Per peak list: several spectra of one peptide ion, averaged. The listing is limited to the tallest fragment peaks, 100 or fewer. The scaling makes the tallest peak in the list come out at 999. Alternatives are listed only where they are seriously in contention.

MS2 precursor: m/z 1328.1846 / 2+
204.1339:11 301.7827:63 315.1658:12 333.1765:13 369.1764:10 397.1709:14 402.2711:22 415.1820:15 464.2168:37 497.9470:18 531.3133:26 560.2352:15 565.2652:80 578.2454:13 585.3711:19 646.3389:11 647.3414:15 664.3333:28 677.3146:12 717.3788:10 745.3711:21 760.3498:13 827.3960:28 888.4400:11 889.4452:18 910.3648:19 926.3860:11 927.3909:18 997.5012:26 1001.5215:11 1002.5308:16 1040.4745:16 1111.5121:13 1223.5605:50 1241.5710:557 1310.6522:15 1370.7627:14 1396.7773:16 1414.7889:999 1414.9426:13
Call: LMLETKVTAVEAKEDGIYVTMEGK, probable, 90%
Modifications: none
Bonds covered: 8 of 23
Protein match: Dihydrolipoyl dehydrogenase (lpdA, P0A9P0)
Position in protein: 232-255
Taxon: Escherichia coli
Ions assigned: b13 at 1414.7889; y11 at 1241.5710; y5 at 565.2652; y11-H2O at 1223.5605; y4 at 464.2168; y7 at 827.3960; y6 at 664.3333; y9 at 997.5012; b13-H2O at 1396.7773; EDGI internal at 415.1820; y3 at 333.1765; y3-H2O at 315.1658; y2 at 204.1339

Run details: The material is from Escherichia coli. Fragmentation was carried out by HCD.